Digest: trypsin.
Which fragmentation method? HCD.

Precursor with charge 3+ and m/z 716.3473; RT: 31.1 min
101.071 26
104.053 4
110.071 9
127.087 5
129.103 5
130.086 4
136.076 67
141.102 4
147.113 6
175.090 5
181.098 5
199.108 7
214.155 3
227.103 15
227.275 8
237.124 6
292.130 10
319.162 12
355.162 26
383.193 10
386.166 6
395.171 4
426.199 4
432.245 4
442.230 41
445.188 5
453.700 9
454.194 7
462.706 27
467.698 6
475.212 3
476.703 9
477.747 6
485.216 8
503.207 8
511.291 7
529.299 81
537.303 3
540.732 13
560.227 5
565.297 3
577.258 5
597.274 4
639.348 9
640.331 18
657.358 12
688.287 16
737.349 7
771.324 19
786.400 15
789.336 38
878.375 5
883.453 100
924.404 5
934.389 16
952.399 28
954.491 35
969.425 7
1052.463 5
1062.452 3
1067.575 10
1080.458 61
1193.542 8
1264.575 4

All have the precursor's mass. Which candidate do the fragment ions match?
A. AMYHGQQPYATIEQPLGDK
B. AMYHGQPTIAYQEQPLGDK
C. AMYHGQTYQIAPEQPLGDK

C fits best. b and y ions matched in the spectrum: 9 for A, 9 for B and 23 for C.

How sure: very strong, 99%
What each peak is: y1+ +K at 147.113; y3+ +GD at 319.162; y4+ +L at 432.245; y5+ +P at 529.299; y6+ +Q at 657.358; y7+ +E at 786.400; y8+ +P at 883.453; y8++ at 442.230; y9+ +A at 954.491; y9++ at 477.747; y10+ +I at 1067.575; b4+ at 503.207; b5+ +G at 560.227; b6+ +Q at 688.287; b7+ +T at 789.336; b7++ at 395.171; b8+ +Y at 952.399; b8++ at 476.703; b9+ +Q at 1080.458; b9++ at 540.732; b10+ +I at 1193.542; b10++ at 597.274; b11+ +A at 1264.575; y1-H2O+ at 129.103; y1-NH3+ at 130.086; y5-H2O+ at 511.291; y6-H2O+ at 639.348; y6-NH3+ at 640.331; b7-H2O+ at 771.324; b7-H2O++ at 386.166; b8-H2O+ at 934.389; b8-H2O++ at 467.698; b9-H2O+ at 1062.452; a2+ at 175.090; a4+ at 475.212; a8+ at 924.404; a9+ at 1052.463; internal PE-CO at 199.108; internal PE at 227.103; internal YQ at 292.130; internal PEQ at 355.162; internal PLGD at 383.193; internal APEQ at 426.199; internal PEQPL at 565.297; imm Q at 101.071; imm M at 104.053; imm H at 110.071; imm Y at 136.076